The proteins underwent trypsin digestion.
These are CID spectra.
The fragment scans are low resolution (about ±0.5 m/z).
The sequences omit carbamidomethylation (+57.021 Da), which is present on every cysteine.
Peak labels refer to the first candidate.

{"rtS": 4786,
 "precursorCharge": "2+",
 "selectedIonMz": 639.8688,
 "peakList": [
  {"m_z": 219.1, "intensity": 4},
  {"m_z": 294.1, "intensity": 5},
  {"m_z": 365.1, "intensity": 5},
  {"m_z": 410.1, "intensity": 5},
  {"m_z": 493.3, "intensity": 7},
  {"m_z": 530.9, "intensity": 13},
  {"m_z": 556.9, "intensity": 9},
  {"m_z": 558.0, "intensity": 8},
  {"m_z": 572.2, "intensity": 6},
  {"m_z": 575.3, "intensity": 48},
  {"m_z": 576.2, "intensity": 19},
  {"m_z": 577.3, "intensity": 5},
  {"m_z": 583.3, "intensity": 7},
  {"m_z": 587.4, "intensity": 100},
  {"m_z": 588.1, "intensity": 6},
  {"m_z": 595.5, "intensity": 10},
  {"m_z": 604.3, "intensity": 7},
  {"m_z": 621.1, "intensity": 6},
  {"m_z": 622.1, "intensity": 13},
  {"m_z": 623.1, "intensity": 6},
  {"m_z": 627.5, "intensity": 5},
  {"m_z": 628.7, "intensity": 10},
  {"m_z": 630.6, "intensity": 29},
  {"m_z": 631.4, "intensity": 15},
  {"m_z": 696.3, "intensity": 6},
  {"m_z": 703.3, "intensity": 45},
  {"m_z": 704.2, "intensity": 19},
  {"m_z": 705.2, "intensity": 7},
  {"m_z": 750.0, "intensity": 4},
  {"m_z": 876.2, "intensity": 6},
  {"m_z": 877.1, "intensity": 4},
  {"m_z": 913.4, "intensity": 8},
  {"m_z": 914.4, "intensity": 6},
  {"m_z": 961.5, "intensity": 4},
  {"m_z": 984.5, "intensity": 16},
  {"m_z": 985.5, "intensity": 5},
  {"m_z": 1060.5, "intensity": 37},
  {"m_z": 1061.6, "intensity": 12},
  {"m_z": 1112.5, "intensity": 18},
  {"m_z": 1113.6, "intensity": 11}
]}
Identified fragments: y2+ (219.1), y5+ (595.5), y6+ (696.3), b6+ (583.3), b9+ (961.5), b10+ (1060.5), prec-H2O++ (630.6), b10+ M+1 (1061.6)
Putative IDs:
- ILLGSVTNYVLS, medium